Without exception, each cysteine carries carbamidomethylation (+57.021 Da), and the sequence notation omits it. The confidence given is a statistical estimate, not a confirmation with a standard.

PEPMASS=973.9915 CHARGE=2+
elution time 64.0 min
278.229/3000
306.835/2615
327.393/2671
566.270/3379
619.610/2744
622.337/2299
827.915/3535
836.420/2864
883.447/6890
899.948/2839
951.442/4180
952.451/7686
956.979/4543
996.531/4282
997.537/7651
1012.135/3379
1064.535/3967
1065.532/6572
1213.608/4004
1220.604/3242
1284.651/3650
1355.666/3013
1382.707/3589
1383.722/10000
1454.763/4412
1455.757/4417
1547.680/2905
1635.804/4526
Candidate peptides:
  QAIDAGVDIIDTAVASMSGL, probability 0.60
  other, probability 0.40
Annotation: 836.420 (y9), 951.442 (y10), 1064.535 (y11), 883.447 (b9), 996.531 (b10), 1382.707 (b14)

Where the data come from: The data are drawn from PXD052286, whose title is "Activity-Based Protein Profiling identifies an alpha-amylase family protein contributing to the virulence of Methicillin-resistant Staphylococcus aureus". Species sampled: Staphylococcus aureus. Sample conditions: strain: USA300 JE2; material: cells; medium: tryptic soy agar with 100 mM MgCl2; time: 24 h growth; extract: streptavidin enrichment of probe-labelled proteins. The enzyme used for digestion was trypsin. Data were collected with CID fragmentation on LTQ Orbitrap.